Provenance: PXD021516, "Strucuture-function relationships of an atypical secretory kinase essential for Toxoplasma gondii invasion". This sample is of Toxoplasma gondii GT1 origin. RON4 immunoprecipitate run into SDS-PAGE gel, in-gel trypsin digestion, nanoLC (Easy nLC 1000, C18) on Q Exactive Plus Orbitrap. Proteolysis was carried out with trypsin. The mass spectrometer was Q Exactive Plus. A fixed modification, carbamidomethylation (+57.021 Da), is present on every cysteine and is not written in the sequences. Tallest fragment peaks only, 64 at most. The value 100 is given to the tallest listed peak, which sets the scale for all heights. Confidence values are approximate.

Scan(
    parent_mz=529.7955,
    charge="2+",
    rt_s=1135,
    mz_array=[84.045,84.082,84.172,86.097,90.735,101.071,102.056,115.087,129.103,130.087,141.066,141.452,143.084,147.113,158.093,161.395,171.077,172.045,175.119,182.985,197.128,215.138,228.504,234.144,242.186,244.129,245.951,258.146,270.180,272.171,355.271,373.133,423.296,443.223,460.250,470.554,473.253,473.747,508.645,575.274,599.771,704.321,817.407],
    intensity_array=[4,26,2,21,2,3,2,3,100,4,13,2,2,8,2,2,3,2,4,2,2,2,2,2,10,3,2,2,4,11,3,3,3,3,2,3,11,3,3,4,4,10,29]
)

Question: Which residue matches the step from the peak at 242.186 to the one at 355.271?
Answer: Spacing 113.085 -> leucine or isoleucine (L/I), residue mass 113.084.

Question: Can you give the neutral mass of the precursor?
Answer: Take the m/z, subtract 1.00728, multiply what remains by 2, and you get 1057.576 Da.

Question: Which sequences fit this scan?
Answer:
- LKLEDQANK, 0.99

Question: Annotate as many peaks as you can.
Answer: 84.05 [immonium E-H2O]; 84.08 [immonium K-NH3]; 86.10 [immonium L/I]; 101.07 [immonium Q]; 102.06 [immonium E]; 129.10 [y1-H2O]; 130.09 [y1-NH3]; 147.11 [y1]; 234.14 [b4-NH3++]; 242.19 [b2]; 244.13 [y2-NH3]; 355.27 [b3]; 373.13 [internal EDQ]; 443.22 [y4-NH3]; 460.25 [y4]; 473.25 [y8++]; 575.27 [y5]; 704.32 [y6]; 817.41 [y7]